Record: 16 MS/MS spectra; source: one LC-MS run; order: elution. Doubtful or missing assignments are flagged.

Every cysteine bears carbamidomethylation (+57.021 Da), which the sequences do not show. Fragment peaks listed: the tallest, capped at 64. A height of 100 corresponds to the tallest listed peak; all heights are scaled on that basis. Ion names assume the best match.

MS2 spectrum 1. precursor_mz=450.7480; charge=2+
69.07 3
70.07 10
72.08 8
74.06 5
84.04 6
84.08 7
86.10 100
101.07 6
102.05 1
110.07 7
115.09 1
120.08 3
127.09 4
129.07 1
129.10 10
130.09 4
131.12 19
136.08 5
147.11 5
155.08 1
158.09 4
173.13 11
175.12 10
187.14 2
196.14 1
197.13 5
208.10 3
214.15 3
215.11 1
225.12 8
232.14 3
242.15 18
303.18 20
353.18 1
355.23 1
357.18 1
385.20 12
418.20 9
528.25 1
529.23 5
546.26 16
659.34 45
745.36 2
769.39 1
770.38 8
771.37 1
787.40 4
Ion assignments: y1 175.12, y2 303.18, y4 546.26, y5 659.34, b2 242.15, b3 355.23, y1-NH3 158.09, y4-H2O 528.25, y4-NH3 529.23, b2-NH3 225.12, a1 101.07, a2 214.15, IDQ internal 357.18, immonium Q-NH3 84.04, immonium L/I 86.10
Proposed peptide: QIIDQQR (25%); IQIDQQR (5%)
The peaks leave doubt about the order of one residue pair.

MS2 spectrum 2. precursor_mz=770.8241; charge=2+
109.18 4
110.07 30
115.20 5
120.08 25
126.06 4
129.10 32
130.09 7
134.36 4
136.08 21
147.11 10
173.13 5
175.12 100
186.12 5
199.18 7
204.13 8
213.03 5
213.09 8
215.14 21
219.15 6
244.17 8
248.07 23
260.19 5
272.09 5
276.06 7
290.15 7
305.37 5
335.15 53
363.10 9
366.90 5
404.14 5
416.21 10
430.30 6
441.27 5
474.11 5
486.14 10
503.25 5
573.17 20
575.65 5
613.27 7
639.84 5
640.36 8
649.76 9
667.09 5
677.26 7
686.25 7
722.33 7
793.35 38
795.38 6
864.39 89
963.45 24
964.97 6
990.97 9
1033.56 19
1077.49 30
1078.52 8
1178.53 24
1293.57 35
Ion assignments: no assignments
Proposed peptide: no confident match

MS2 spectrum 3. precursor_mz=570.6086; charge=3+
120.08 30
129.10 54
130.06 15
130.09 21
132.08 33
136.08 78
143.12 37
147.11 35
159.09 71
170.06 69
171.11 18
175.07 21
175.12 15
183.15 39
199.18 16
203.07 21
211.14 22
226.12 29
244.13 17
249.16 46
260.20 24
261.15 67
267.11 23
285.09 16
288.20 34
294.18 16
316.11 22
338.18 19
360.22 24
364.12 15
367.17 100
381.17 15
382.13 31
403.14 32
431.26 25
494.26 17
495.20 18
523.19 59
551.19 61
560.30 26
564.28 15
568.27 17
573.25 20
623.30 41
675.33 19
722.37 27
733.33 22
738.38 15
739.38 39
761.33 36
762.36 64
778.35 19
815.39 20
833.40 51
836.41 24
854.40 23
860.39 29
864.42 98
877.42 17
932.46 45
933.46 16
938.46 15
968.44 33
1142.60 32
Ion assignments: no assignments
Proposed peptide: no reliable match

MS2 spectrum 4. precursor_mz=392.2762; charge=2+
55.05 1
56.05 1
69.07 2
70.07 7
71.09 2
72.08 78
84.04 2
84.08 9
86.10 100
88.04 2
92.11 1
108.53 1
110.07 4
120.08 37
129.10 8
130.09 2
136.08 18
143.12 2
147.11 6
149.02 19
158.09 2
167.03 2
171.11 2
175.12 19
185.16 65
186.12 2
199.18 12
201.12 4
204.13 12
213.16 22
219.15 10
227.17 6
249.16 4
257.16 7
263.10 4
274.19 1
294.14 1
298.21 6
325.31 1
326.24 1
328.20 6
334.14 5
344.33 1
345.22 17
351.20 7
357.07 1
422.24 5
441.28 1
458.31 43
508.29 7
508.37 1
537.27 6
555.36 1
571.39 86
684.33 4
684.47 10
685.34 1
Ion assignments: y1 175.12, y2 274.19, y3 345.22, y4 458.31, y5 571.39, y6 684.47, b2 213.16, b3 326.24, y1-NH3 158.09, y2-NH3 257.16, y3-NH3 328.20, y4-NH3 441.28, a2 185.16, AV-CO internal 143.12, AV internal 171.11, II-CO internal 199.18, II internal 227.17, ILA internal 298.21, immonium V 72.08, immonium L/I 86.10
Proposed peptide: VIILAVR (95%)
Order not fixed by the main ion series: none

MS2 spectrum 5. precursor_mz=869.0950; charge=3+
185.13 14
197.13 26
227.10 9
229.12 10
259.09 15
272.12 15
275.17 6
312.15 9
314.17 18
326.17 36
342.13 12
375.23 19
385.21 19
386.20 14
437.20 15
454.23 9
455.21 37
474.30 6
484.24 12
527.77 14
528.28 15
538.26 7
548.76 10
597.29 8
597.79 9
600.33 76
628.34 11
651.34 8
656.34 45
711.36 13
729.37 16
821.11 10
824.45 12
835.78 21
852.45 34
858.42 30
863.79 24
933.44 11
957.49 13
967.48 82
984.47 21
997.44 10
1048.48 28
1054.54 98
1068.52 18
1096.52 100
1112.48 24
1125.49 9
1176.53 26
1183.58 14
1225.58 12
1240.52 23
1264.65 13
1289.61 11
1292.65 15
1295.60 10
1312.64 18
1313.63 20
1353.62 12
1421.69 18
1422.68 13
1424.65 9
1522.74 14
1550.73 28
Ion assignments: no assignments
Proposed peptide: no reliable match
A peptide near this m/z would explain some peaks: LAEALQDNM[+15.9949]M[+15.9949]DVTVR [z=2] - b2 185.13, b3 314.17, y3 375.23, b4 385.21, y4 474.30, y8 997.44, y11 1353.62, y12 1424.65

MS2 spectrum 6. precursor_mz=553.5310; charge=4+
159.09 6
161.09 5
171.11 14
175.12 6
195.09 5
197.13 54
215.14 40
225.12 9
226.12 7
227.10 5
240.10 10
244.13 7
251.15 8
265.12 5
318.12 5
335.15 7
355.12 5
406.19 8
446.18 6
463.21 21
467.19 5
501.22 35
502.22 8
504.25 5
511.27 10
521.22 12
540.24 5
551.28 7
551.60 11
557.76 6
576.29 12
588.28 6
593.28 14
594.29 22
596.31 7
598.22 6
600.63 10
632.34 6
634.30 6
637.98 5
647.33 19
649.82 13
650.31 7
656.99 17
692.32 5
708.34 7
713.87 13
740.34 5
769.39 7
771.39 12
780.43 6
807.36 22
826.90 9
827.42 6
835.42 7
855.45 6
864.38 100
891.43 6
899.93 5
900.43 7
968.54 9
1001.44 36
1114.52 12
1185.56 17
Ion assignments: y1 175.12, y2 335.15, y3 463.21, y4 576.29, y5 647.33, y6 807.36, y7 864.38, y8 1001.44, y8²⁺ 501.22, y9 1114.52, y9²⁺ 557.76, y10 1185.56, y10²⁺ 593.28, y11²⁺ 649.82, y12²⁺ 713.87, y13²⁺ 771.39, y14²⁺ 835.42, y15²⁺ 899.93, y16³⁺ 637.98, y17³⁺ 656.99, y2-NH3 318.12, y3-NH3 446.18, y14-NH3²⁺ 826.90, y15-NH3²⁺ 891.43, b2-H2O 225.12, a2 215.14, IG internal 171.11, HG internal 195.09, DK internal 244.13, LH internal 251.15, y15²⁺ isotope 900.43
Proposed peptide: EIGLEQDKIALHGCAIQCR (99%)
Order not fixed by the main ion series: E1-I2

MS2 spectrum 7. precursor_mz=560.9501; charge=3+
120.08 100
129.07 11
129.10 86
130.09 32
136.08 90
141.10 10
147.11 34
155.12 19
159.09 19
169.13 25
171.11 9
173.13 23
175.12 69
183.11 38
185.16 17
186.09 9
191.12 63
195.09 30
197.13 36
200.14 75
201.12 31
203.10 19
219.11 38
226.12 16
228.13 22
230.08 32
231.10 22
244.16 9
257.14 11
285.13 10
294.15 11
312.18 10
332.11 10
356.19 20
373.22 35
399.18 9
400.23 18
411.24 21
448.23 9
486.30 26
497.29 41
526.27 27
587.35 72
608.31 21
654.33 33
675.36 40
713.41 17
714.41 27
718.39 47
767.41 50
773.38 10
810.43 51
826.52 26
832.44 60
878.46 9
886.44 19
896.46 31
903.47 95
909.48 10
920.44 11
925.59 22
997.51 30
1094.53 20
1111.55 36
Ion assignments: no assignments
Proposed peptide: no reliable match

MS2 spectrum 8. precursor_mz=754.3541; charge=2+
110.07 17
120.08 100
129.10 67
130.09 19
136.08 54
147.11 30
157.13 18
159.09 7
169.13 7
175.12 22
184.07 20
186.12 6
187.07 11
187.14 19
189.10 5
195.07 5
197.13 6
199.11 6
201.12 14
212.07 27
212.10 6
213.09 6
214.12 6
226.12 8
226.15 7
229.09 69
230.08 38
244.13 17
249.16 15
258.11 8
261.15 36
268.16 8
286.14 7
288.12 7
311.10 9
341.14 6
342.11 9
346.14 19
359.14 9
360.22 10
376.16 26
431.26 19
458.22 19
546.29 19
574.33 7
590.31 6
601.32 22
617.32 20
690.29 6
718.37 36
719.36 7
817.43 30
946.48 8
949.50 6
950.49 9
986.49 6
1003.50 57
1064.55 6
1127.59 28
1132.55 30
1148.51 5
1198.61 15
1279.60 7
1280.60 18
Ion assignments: no assignments
Proposed peptide: unassigned

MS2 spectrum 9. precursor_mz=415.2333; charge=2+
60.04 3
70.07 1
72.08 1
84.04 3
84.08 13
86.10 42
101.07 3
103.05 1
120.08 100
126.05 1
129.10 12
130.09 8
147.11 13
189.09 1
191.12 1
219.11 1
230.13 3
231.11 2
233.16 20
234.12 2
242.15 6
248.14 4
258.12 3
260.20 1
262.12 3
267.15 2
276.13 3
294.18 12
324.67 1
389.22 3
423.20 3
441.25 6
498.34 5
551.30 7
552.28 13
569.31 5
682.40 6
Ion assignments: y1 147.11, y2 294.18, y3 441.25, y6 682.40, b2 219.11, b4 389.22, y1-H2O 129.10, y1-NH3 130.09, a2 191.12, AVA internal 242.15, immonium V 72.08, immonium K-NH3 84.08, immonium F 120.08
Proposed peptide: FAVAFFK (80%)

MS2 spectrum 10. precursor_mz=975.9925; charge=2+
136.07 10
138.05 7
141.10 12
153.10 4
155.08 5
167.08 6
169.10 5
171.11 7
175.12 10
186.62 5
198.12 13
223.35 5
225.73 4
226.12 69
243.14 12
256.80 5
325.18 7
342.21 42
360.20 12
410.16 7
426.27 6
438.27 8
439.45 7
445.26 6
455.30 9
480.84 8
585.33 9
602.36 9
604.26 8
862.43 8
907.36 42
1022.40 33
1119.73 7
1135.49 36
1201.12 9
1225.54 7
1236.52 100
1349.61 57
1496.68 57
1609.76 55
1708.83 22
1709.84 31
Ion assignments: no assignments
Proposed peptide: no confident match

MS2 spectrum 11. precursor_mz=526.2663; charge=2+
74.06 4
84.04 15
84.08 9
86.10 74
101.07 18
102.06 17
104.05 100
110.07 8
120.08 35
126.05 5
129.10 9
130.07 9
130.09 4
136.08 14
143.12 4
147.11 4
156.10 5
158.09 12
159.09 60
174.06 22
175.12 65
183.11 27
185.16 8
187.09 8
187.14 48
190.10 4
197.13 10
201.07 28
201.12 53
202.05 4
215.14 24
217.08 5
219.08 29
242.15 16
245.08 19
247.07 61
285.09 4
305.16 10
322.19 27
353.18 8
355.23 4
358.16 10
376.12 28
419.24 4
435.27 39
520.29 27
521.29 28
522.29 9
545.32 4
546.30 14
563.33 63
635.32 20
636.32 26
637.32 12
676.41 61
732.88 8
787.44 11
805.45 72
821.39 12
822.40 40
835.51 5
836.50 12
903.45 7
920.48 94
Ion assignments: y1 175.12, y2 322.19, y3 435.27, y4 563.33, y5 676.41, b3 376.12, y1-NH3 158.09, y2-NH3 305.16, y4-H2O 545.32, y4-NH3 546.30, LQL internal 355.23, immonium E-H2O 84.04, immonium L/I 86.10, immonium Q 101.07, immonium E 102.06, immonium M 104.05, immonium F 120.08
Proposed peptide: [+42.0106]-M[+15.9949]EGLQLFR (60%); [+42.0106]-M[+15.9949]GELQLFR (25%)
The peaks leave doubt about the order of one residue pair.

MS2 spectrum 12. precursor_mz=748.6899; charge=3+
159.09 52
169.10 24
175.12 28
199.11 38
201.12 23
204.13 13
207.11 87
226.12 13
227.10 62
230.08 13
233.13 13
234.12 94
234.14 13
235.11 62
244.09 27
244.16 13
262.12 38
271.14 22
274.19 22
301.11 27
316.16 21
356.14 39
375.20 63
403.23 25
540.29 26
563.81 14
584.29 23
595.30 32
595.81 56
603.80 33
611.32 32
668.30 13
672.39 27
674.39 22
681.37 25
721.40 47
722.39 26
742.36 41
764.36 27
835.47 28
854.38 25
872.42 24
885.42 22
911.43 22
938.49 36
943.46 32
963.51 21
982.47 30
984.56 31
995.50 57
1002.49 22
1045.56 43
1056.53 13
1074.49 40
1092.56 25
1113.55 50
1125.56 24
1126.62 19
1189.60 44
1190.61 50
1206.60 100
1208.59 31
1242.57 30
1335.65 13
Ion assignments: y1 175.12, y2 274.19, y3 403.23, y4 540.29, y5 611.32, y6 742.36, y8 938.49, y9 995.50, y11 1206.60, y11²⁺ 603.80, y12 1335.65, b2 262.12, b3 375.20, y18-H2O²⁺ 982.47, a2 234.12
Proposed peptide: NFLVDFGDEPNGPVMAHEVR with an M+1 precursor (90%)
Order not fixed by the main ion series: N1-F2, V4-D8, P10-N11, P13-V14

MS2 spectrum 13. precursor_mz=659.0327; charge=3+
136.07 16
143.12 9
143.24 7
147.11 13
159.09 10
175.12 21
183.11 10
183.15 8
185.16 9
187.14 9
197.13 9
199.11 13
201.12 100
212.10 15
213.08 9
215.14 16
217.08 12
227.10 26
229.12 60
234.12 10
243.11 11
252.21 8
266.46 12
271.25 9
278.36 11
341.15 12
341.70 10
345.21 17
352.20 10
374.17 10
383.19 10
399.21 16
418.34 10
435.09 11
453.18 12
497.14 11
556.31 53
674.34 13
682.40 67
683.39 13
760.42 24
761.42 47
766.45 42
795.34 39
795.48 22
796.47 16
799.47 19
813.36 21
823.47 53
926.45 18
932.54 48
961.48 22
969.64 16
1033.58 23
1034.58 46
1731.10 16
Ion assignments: y1 175.12, y3 399.21, y6 682.40, y6²⁺ 341.70, y7 795.48, y8 932.54, y9 1033.58, y13²⁺ 760.42, b2 229.12, a2 201.12, NPE internal 341.15, LTH internal 352.20, PEF internal 374.17
Proposed peptide: DLINPEFLTHLALVHSR (99%)
Order not fixed by the main ion series: D1-L2, I3-N4, P5-L8, A12-V14, H15-S16

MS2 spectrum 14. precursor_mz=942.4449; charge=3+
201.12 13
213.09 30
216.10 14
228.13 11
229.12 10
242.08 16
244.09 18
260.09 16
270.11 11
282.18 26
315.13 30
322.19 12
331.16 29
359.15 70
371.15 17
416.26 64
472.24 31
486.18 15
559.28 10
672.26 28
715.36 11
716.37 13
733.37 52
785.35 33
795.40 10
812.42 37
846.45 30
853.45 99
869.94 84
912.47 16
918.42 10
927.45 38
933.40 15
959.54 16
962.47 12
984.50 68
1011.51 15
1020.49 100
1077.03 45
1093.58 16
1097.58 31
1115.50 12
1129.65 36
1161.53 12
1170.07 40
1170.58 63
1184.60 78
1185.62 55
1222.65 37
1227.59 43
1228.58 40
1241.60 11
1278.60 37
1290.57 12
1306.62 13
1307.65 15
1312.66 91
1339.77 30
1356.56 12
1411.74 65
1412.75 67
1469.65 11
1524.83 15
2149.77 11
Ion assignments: no assignments
Proposed peptide: unidentified

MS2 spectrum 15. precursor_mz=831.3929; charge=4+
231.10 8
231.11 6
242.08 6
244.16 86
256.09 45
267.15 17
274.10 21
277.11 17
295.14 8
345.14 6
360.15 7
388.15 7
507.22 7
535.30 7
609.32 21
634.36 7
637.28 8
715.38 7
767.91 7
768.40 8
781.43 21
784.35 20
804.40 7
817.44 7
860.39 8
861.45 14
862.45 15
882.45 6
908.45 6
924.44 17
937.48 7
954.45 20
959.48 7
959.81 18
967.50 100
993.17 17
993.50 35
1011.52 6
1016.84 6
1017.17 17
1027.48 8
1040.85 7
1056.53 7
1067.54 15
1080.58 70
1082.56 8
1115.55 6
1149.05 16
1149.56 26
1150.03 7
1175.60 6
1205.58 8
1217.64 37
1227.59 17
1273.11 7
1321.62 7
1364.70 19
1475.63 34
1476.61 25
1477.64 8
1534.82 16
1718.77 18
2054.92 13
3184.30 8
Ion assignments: no assignments
Proposed peptide: no reliable match

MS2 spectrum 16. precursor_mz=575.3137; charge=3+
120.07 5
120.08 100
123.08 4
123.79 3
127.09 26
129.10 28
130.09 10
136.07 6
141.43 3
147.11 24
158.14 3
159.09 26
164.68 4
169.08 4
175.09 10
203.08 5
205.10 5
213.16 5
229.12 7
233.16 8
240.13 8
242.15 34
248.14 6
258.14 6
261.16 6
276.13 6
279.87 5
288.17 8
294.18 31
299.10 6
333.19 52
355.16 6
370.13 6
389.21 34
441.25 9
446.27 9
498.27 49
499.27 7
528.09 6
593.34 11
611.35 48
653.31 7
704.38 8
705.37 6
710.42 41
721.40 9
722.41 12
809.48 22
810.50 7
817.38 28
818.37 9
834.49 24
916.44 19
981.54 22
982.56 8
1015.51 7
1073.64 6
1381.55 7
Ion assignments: no assignments
Proposed peptide: none found
A peptide near this m/z would explain some peaks: AMIEKDEVVVIGFFK [z=3] - y1 147.11, b2 203.08, y2 294.18, y3 441.25, y4 498.27, y5 611.35, b7 817.38, b8 916.44, b9 1015.51

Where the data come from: The material is from Mytilus edulis. The sample: material: digestive gland mitochondria; extract: phosphoprotein enrichment; treatment: hypoxia-reoxygenation (10 min anoxia, 15 min reoxygenation). Proteolysis: trypsin. The instrument was Q Exactive.